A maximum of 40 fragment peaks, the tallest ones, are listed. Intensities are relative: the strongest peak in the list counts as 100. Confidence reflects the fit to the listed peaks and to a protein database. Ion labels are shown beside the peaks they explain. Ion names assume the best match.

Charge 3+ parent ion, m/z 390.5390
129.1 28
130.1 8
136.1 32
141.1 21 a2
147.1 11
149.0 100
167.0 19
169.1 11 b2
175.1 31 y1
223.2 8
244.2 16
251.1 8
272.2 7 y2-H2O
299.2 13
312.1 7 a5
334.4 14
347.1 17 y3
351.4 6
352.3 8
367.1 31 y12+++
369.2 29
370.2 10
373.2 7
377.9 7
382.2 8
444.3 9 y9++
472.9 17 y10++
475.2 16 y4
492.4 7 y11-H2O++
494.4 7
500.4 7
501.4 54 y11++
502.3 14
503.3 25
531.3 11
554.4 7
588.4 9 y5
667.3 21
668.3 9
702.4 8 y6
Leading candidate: APGGGGANLKGDR
Confidence: confident, 99%
Elemental formula: C47H80N18O17
Precursor mass error: +0.2 ppm
Share of listed intensity explained: 36%
Bond coverage: 9 of 12
Protein match: C-type natriuretic peptide (NPPC, P23582)
Residues: 56-68
Protein's organism: Homo sapiens
Observed mass: 1168.595 Da
Residues whose order the peaks leave open: G5-A7, G11-D12

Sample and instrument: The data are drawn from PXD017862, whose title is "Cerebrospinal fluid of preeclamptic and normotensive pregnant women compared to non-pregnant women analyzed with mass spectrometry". This sample is of Homo sapiens origin. The study asks whether pregnancy-related proteins in cerebrospinal fluid are associated with preeclampsia. CSF collected at spinal anesthesia from preeclamptic women, normotensive pregnant women and non-pregnant women was compared by label-free proteomics. Recorded for this sample: material: cerebrospinal fluid. Cleaved with trypsin. How were the spectra acquired? On Orbitrap Fusion Lumos, using HCD. Expect fragment mass errors of up to 0.5 m/z.